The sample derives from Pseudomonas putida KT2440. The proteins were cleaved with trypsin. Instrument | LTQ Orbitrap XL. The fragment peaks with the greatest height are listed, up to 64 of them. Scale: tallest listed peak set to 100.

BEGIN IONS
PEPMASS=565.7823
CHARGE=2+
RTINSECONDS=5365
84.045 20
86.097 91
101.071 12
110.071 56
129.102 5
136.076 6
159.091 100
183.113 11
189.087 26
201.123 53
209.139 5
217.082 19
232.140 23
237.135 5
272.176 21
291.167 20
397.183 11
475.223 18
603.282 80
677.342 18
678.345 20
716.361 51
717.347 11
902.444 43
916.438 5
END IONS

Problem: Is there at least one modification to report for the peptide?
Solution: No, there is none to report.

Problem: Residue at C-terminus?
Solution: Residue: arginine (R).

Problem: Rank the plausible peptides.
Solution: EVWIQQDGR
Est. probability: 99%

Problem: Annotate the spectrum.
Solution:
| m/z | ion |
|---|---|
| 232.140 | y2 |
| 475.223 | y4 |
| 603.282 | y5 |
| 716.361 | y6 |
| 902.444 | y7 |
| 397.183 | b3-H2O |
| 201.123 | a2 |
| 84.045 | immonium E-H2O |
| 86.097 | immonium L/I |
| 101.071 | immonium Q |
| 159.091 | immonium W |